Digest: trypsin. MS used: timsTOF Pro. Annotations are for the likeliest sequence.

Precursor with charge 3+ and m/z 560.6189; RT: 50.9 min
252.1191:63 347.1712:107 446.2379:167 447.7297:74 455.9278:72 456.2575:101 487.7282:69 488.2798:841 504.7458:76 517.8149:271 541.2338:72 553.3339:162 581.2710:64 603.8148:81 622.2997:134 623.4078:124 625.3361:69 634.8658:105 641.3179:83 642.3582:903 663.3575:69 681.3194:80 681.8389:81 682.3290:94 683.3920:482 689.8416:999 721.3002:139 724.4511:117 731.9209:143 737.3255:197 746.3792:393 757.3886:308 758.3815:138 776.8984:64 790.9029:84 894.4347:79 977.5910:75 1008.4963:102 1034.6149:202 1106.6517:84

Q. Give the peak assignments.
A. 689.8416 (y13 2+), 642.3582 (y6), 746.3792 (y14 2+), 757.3886 (y7), 446.2379 (y4), 347.1712 (y3), 1008.4963 (y9), 603.8148 (y11 2+), 681.3194 (y13-NH3 2+), 894.4347 (y8), 504.7458 (y9 2+), 447.7297 (y8 2+), 625.3361 (y6-NH3)

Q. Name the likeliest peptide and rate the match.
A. TSIGDVVNHDPVVGDR (99%)

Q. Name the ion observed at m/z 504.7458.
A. The signal at m/z 504.7458 is annotated y9 2+: the last 9 residues (NHDPVVGDR), charge 2+.

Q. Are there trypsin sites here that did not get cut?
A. None were missed.

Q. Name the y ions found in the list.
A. y3, y4, y6, y7, y8, y9, y11, y13 and y14.

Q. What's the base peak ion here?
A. m/z 689.8416 is labelled y13 2+, which refers to the last 13 residues (GDVVNHDPVVGDR), charge 2+.